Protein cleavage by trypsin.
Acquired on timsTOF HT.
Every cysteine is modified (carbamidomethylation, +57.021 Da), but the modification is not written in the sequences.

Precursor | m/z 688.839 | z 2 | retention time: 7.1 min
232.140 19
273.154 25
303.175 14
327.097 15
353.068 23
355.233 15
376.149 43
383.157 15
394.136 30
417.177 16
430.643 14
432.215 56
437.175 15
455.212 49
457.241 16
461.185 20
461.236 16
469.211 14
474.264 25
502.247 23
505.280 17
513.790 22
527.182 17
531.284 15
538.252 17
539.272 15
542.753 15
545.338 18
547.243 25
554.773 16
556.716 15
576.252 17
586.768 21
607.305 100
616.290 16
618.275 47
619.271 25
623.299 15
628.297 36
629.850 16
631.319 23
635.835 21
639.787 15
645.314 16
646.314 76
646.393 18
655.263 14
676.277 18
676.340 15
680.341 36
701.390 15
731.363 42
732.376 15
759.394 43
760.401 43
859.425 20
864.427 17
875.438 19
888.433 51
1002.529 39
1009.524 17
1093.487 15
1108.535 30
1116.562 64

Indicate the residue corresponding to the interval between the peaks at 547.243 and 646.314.
The two peaks differ by 99.071; this matches valine (V), residue mass 99.068.

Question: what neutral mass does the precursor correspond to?
M = (m/z − 1.00728) × 2 = 1375.663 Da.

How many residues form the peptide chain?
11 residues long.

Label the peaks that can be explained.
303.175 = y2 +QR | 432.215 = y3 +E | 547.243 = y4 +D | 646.314 = y5 +V | 759.394 = y6 +I | 888.433 = y7 +E | 1116.562 = y9 +DI | 607.305 = y10^2 +P | 376.149 = b3 +YPD | 618.275 = b5 +IE | 731.363 = b6 +I | 628.297 = y5-H2O | 455.212 = internal PDIE

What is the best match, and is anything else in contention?
YPDIEIVDEQR (99%)

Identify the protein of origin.
Periplasmic binding protein domain-containing protein (Cthe_2446, A3DI69), residues 237 to 247.

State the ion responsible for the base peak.
Identity of m/z 607.305: y10^2 - the last 10 residues (PDIEIVDEQR), charge 2+.